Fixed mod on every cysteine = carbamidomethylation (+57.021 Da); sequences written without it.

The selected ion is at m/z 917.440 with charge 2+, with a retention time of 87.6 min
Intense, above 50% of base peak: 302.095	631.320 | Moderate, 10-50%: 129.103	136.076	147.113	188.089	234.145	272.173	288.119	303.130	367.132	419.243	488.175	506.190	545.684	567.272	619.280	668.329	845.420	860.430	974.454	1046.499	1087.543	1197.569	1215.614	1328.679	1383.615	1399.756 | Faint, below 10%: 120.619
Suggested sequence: SEAM[Oxidation]ALQLEDVPDFPR (99%)
Mods: oxidation on M4
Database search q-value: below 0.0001
Measured neutral mass: 1832.865 Da
Peaks accounted for: {"y5": 631.320, "y9": 1087.543, "y10": 1215.614, "y2": 272.173, "y8": 974.454, "b5": 506.190, "b8": 860.430, "b5-H2O": 488.175, "y11": 1328.679, "y10-H2O": 1197.569, "b6": 619.280, "b3": 288.119, "y3": 419.243, "y7": 845.420}

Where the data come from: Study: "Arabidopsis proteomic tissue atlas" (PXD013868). The sample was prepared from Arabidopsis thaliana. Digest: trypsin. Acquired on Q Exactive HF with HCD.